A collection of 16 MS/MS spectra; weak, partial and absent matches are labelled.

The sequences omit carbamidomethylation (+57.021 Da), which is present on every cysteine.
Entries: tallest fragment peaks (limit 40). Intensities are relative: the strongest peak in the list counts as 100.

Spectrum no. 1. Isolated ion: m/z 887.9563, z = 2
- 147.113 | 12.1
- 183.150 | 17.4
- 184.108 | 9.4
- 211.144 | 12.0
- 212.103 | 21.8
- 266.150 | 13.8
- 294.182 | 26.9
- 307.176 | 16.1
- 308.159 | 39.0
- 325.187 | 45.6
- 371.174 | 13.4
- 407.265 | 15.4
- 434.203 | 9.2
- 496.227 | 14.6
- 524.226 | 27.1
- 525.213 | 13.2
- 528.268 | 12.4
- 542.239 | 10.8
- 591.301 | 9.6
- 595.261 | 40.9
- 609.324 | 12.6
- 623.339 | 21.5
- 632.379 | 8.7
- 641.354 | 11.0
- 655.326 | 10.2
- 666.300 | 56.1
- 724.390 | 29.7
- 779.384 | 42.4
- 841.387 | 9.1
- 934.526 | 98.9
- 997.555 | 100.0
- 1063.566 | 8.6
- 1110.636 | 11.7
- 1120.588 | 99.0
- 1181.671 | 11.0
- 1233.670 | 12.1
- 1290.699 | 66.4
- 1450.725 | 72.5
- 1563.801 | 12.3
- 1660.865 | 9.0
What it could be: {"NPLCGIGEPITSELFK": "99%"}
Mass error: +0.5 ppm | Bonds covered: 13 of 15 | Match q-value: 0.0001
Matched peaks:
ion	m/z
y1	147.11
internal PL-CO	183.15
a2	184.11
internal PL	211.14
b2	212.10
y2	294.18
b3-H2O	307.18
b3-NH3	308.16
b3	325.19
internal PLC	371.17
y3	407.27
b5-H2O	524.23
b5-NH3	525.21
internal PITSE	528.27
b5	542.24
y5	623.34
internal PITSEL	641.35
b6	655.33
y6	724.39
b8	841.39
y8	934.53
y9	1063.57
y10	1120.59
y11	1233.67
y12	1290.70
y13	1450.73
y14	1563.80
y15	1660.87

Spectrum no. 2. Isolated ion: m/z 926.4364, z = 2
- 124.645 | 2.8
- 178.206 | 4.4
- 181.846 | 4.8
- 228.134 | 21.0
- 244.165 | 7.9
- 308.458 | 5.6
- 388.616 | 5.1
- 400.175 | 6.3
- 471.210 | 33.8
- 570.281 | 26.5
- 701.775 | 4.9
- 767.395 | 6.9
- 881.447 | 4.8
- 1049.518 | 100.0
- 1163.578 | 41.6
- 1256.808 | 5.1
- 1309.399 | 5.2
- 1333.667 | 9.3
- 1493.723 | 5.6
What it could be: {"INMCGLNPANVQYMAR": "90%"}
Mass error: -0.4 ppm | Bonds covered: 7 of 15 | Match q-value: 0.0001
Matched peaks:
ion	m/z
b2	228.13
y6	767.40
y7	881.45
y9	1049.52
y10	1163.58
y12	1333.67
y13	1493.72

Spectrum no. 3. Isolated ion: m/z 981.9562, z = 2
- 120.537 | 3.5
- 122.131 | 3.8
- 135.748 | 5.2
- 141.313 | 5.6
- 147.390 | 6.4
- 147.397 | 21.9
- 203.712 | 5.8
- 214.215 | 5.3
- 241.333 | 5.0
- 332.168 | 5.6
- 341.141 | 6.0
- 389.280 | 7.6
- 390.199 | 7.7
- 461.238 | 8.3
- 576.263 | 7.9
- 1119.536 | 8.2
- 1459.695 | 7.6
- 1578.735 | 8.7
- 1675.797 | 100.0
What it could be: {"EGTPPYAQNTQSIDAGDAK": "90%"}
Mass error: +0.6 ppm | Bonds covered: 6 of 18 | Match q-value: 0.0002
Matched peaks:
ion	m/z
y4	390.20
y5	461.24
y6	576.26
y11	1119.54
y15	1578.74
y16	1675.80

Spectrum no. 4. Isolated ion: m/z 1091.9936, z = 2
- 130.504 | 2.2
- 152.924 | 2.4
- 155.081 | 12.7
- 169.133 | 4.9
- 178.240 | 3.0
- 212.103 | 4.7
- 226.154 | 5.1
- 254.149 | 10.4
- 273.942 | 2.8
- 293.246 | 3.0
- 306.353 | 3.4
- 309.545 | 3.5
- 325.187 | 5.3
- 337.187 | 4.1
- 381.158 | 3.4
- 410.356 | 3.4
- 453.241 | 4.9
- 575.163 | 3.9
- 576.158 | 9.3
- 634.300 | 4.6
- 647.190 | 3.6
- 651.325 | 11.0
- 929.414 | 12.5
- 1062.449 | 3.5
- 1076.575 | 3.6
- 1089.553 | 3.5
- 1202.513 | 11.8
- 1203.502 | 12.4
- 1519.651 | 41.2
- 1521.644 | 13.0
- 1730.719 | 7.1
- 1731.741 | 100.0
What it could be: {"GPVAQPNPGYGTDYDQGYQR": "90%"}
Mass error: +0.5 ppm | Bonds covered: 8 of 19 | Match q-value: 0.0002
Matched peaks:
ion	m/z
b2	155.08
a3	226.15
b3	254.15
b4	325.19
b5	453.24
y5-NH3	634.30
y5	651.33
y7	929.41
y10	1202.51
y13	1519.65
y15	1730.72

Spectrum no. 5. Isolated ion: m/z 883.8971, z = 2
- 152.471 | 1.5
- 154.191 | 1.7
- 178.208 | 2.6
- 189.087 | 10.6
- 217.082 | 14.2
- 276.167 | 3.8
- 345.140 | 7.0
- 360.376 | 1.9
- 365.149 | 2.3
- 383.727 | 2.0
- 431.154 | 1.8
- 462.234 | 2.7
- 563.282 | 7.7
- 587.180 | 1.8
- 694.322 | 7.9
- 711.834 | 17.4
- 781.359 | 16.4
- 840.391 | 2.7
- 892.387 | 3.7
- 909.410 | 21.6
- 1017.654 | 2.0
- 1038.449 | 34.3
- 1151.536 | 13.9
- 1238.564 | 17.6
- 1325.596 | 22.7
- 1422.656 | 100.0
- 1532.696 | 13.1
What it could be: {"SEQPSSLEQSMTGETR": "99%"}
Mass error: +0.4 ppm | Bonds covered: 13 of 15 | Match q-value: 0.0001
Matched peaks:
ion	m/z
a2	189.09
b2	217.08
y2	276.17
b3	345.14
y4	462.23
y5	563.28
y6	694.32
y13²⁺	711.83
y7	781.36
y15²⁺	840.39
y8-NH3	892.39
y8	909.41
y9	1038.45
y10	1151.54
y11	1238.56
y12	1325.60
y13	1422.66
y14-H2O	1532.70

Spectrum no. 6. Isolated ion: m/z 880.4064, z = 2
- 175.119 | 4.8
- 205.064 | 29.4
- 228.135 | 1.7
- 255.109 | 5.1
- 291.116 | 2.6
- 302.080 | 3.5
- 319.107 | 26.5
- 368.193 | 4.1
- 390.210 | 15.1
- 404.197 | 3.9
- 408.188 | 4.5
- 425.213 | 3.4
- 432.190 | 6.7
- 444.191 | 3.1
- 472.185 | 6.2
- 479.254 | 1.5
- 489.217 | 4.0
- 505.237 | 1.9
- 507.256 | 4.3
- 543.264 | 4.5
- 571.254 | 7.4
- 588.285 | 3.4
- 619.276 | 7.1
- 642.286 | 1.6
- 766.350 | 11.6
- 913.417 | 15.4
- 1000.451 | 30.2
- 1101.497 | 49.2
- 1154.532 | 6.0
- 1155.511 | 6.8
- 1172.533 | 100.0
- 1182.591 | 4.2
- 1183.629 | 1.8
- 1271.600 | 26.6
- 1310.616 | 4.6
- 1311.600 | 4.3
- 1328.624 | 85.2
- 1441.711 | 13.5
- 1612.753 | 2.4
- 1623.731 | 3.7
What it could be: {"M(ox)GNLGVATSFFNDTNR": "99%"}
Mass error: -0.7 ppm | Bonds covered: 14 of 15 | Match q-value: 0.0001
Matched peaks:
ion	m/z
y1	175.12
b2	205.06
internal NL	228.14
b3-CH4SO	255.11
a3	291.12
b3-NH3	302.08
b3	319.11
b4-CH4SO	368.19
y3	390.21
a4	404.20
b5-CH4SO	425.21
b4	432.19
b5-NH3	472.19
b5	489.22
y4	505.24
b6-NH3	571.25
b6	588.29
y5	619.28
b7-NH3	642.29
y6	766.35
y7	913.42
y8	1000.45
y9	1101.50
y10-H2O	1154.53
y10-NH3	1155.51
y10	1172.53
y11	1271.60
y12-H2O	1310.62
y12-NH3	1311.60
y12	1328.62
y13	1441.71
y15	1612.75

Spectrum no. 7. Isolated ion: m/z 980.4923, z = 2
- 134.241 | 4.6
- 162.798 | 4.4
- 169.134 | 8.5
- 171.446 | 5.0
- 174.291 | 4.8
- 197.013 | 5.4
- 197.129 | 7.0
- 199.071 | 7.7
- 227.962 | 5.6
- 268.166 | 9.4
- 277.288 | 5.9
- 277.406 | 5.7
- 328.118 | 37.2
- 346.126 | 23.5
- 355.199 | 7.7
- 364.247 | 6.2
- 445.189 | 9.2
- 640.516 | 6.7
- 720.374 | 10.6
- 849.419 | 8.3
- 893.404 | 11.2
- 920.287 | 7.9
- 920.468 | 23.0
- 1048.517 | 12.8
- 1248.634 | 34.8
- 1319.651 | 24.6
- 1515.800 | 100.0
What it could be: {"DTEVPVASIQAEGGVAFNR": "90%"}
Mass error: +0.1 ppm | Bonds covered: 8 of 18 | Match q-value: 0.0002
Matched peaks:
ion	m/z
internal VP-CO	169.13
internal VP	197.13
b2-H2O	199.07
internal PVA	268.17
b3-H2O	328.12
b3	346.13
internal PVAS	355.20
b4	445.19
y7	720.37
y8	849.42
y9	920.47
y10	1048.52
y12	1248.63
y13	1319.65
y15	1515.80

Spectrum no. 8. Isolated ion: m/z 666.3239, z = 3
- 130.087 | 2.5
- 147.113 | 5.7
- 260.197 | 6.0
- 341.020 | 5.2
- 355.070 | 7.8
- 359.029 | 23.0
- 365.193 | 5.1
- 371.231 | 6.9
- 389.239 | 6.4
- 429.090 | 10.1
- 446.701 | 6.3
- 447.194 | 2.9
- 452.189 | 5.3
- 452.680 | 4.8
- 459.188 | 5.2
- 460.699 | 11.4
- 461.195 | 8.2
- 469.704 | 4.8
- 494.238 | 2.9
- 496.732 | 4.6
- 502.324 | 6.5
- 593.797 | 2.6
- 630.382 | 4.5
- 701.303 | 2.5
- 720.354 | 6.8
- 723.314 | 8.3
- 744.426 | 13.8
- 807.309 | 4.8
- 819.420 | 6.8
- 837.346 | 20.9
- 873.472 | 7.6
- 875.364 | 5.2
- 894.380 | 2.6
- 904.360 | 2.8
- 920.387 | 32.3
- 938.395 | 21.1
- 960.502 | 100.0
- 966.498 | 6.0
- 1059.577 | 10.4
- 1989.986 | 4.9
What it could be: {"INHENDNTVSENQLELK": "99%"}
Mass error: +0.1 ppm | Bonds covered: 12 of 16 | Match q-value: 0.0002
Matched peaks:
ion	m/z
y1-NH3	130.09
y1	147.11
y2	260.20
b3	365.19
y3-H2O	371.23
y3	389.24
b8-H2O²⁺	460.70
b8²⁺	469.70
b4	494.24
y4	502.32
y5	630.38
y6	744.43
b7	837.35
y7	873.47
b8-H2O	920.39
b8	938.40
y8	960.50
y9	1059.58

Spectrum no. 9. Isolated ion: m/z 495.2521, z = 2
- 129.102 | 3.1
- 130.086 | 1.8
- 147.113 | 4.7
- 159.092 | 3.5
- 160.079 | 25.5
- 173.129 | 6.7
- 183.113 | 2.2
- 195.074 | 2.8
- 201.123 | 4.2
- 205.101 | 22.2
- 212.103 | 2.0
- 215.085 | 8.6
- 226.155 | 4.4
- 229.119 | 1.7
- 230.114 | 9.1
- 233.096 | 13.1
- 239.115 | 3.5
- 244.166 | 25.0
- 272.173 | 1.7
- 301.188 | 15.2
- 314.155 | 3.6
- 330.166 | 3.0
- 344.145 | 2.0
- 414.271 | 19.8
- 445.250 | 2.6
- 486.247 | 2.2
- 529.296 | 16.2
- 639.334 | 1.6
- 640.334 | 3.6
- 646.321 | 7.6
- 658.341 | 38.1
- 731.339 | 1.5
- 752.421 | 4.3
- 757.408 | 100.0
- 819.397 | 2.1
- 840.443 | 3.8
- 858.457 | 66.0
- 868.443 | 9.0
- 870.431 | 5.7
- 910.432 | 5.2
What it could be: {"MTVEDLGPK": "99%"}
Mass error: -0.3 ppm | Bonds covered: 8 of 8 | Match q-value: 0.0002
Matched peaks:
ion	m/z
y1-H2O	129.10
y1-NH3	130.09
y1	147.11
internal TV-CO	173.13
internal TV-H2O	183.11
internal TV	201.12
a2	205.10
b2-H2O	215.09
y2-H2O	226.16
internal VE	229.12
b2	233.10
y2	244.17
y3	301.19
b3-H2O	314.16
internal TVE	330.17
internal VED	344.15
y4	414.27
p-H2O²⁺	486.25
y5	529.30
y6-H2O	640.33
y6	658.34
y7	757.41
y8-H2O	840.44
y8	858.46

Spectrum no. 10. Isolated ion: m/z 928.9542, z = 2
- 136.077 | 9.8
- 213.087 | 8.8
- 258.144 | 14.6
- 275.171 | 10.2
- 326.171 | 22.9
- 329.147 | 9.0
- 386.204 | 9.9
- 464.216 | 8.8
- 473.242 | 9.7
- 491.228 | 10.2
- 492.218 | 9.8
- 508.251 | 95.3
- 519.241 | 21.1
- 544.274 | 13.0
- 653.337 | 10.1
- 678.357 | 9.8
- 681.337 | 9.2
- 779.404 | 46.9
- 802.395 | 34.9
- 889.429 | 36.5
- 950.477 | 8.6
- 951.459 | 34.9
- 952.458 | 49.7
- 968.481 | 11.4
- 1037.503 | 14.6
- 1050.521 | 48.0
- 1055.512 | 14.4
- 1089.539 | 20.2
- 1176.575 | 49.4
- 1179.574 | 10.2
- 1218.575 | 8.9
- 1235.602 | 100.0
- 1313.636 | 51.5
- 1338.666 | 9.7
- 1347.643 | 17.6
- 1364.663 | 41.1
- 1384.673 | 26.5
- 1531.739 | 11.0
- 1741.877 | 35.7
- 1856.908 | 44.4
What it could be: {"DPLFAHSTVSPSVDEQK": "99%"}
Mass error: -0.7 ppm | Bonds covered: 11 of 16 | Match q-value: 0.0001
Matched peaks:
ion	m/z
b2	213.09
y2-NH3	258.14
y2	275.17
b3	326.17
y3-H2O	386.20
b4	473.24
y4	519.24
b5	544.27
a6	653.34
b6	681.34
y7	802.40
y8	889.43
b9-H2O	950.48
b9	968.48
b10-H2O	1037.50
b10	1055.51
y10	1089.54
y11	1176.58
y12	1313.64
b13	1338.67
y13	1384.67
y14	1531.74
y16	1741.88
p	1856.91

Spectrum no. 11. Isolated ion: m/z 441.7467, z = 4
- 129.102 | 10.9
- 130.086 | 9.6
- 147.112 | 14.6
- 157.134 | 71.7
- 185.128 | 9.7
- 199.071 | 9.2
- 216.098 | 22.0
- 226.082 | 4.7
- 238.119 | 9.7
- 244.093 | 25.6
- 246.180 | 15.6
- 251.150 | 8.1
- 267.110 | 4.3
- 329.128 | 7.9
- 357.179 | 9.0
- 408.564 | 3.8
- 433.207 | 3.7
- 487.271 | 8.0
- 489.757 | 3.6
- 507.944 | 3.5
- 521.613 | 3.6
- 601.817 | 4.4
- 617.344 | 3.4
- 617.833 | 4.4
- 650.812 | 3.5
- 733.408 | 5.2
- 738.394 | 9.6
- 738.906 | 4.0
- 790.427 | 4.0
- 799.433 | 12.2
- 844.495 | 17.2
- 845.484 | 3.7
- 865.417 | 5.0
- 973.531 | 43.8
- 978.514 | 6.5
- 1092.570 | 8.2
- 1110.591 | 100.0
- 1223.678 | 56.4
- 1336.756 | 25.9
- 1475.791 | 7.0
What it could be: {"AINEILHEAERLEVK": "99%"}
Mass error: -0.0 ppm | Bonds covered: 9 of 14 | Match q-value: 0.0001
Matched peaks:
ion	m/z
y1-H2O	129.10
y1-NH3	130.09
y1	147.11
a2	157.13
b2	185.13
internal NE-CO	216.10
internal NE-H2O	226.08
internal NE	244.09
y2	246.18
internal LH	251.15
internal HE	267.11
internal INE	357.18
y10³⁺	408.56
y8²⁺	487.27
y12²⁺	733.41
y13²⁺	790.43
y7	844.50
y8	973.53
y9-H2O	1092.57
y9	1110.59
y10	1223.68
y11	1336.76

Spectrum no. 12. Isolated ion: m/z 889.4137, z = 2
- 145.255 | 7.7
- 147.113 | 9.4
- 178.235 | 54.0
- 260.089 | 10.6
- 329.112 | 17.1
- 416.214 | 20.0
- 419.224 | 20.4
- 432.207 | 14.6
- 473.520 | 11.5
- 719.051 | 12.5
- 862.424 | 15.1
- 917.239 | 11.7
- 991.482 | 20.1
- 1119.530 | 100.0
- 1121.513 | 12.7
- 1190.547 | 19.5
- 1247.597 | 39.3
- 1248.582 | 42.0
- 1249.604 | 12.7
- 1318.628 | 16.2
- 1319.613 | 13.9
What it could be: {"SDGSLAGAGAEEGGSLSAGGK": "90%"}
Mass error: +0.1 ppm | Bonds covered: 9 of 20 | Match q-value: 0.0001
Matched peaks:
ion	m/z
y1	147.11
b3	260.09
b4-H2O	329.11
y5	419.22
y10	862.42
y11	991.48
y13	1119.53
y14	1190.55
y15	1247.60
y16	1318.63

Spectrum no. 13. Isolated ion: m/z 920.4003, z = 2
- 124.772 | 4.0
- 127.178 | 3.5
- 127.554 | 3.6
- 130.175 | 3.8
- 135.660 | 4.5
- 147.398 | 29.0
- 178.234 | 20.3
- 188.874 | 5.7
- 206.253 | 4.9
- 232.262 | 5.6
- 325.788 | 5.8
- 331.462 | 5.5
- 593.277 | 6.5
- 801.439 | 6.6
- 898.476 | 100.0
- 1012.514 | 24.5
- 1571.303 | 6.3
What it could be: {"CDSTSNYNPPASTAAQR": "60%", "none of these": "40%"}
Matched peaks:
ion	m/z
y9	898.48
y10	1012.51

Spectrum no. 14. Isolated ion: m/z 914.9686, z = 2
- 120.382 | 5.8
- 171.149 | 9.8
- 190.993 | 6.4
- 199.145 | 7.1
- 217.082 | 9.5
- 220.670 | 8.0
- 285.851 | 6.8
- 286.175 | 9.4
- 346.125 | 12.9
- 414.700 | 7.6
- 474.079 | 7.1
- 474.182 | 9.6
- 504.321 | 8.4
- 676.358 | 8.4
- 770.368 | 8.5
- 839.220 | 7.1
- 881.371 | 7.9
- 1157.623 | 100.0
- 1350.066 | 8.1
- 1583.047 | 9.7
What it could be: {"VVSEEQPAAIEGDAASKK": "90%"}
Mass error: +0.7 ppm | Bonds covered: 5 of 17 | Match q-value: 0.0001
Matched peaks:
ion	m/z
a2	171.15
b2	199.15
internal SE	217.08
b3	286.18
internal SEE	346.13
internal SEEQ	474.18
y5	504.32
y7	676.36
y12	1157.62

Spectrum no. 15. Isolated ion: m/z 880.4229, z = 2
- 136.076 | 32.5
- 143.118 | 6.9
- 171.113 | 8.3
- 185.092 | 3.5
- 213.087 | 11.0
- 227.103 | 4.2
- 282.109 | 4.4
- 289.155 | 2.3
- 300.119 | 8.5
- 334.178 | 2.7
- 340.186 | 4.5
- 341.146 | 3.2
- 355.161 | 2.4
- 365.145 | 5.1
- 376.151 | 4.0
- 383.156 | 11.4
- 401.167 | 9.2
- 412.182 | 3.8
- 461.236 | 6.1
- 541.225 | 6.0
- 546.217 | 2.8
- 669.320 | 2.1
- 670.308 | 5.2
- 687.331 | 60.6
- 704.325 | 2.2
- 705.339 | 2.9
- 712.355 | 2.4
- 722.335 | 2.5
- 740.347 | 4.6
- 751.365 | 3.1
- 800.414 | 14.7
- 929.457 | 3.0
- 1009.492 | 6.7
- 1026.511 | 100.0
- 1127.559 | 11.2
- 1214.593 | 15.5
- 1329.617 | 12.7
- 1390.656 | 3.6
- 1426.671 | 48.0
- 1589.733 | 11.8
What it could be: {"AVYPDSTPELPENAEK": "99%"}
Mass error: +0.0 ppm | Bonds covered: 10 of 15 | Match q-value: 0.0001
Matched peaks:
ion	m/z
Imm-Y	136.08
a2	143.12
b2	171.11
internal PD-CO	185.09
internal PD	213.09
internal PE	227.10
internal PDS-H2O	282.11
internal PDS	300.12
b3	334.18
internal PEL	340.19
internal PEN	341.15
internal YPD	376.15
internal PDST	401.17
internal PENA	412.18
y4	461.24
internal PENAE	541.23
y6-H2O	669.32
y6-NH3	670.31
y6	687.33
y7	800.41
y8	929.46
y9-NH3	1009.49
y9	1026.51
y10	1127.56
y11	1214.59
y12	1329.62
y13	1426.67
y14	1589.73

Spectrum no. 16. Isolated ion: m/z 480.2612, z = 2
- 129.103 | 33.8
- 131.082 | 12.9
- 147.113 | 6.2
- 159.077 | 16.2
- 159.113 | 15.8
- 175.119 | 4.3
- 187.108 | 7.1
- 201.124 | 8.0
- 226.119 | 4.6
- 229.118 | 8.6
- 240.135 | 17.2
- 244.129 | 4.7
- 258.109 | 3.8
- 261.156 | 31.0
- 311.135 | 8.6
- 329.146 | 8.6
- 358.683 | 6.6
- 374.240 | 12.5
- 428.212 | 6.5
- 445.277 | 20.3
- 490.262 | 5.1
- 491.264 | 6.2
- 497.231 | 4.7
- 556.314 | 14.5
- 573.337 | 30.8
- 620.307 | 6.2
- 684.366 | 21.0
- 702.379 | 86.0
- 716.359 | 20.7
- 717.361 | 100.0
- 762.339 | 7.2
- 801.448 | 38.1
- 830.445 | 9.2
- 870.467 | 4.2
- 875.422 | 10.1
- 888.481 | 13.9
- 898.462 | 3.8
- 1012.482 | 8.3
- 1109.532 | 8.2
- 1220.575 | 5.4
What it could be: {"ASVEQAINK": "99%"}
Mass error: -0.5 ppm | Bonds covered: 8 of 8 | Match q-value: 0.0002
Matched peaks:
ion	m/z
y1-H2O	129.10
a2	131.08
y1	147.11
b2	159.08
internal SV-CO	159.11
internal SV	187.11
internal VE-CO	201.12
internal VE	229.12
b3-H2O	240.14
y2-NH3	244.13
internal EQ	258.11
y2	261.16
internal EQA-H2O	311.14
internal EQA	329.15
y3	374.24
internal VEQA	428.21
y4	445.28
b5-H2O	497.23
y5-NH3	556.31
y5	573.34
y6-H2O	684.37
y6	702.38
y7	801.45
y8-H2O	870.47
y8	888.48

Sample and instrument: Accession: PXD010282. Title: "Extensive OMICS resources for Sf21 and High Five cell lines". Species listed for the study: Spodoptera frugiperda and Trichoplusia ni. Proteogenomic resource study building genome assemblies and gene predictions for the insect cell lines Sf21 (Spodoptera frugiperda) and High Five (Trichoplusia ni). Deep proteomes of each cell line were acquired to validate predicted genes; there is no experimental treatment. Proteins were subjected to digestion with trypsin. Note that fragments of known charge are reported as if singly charged.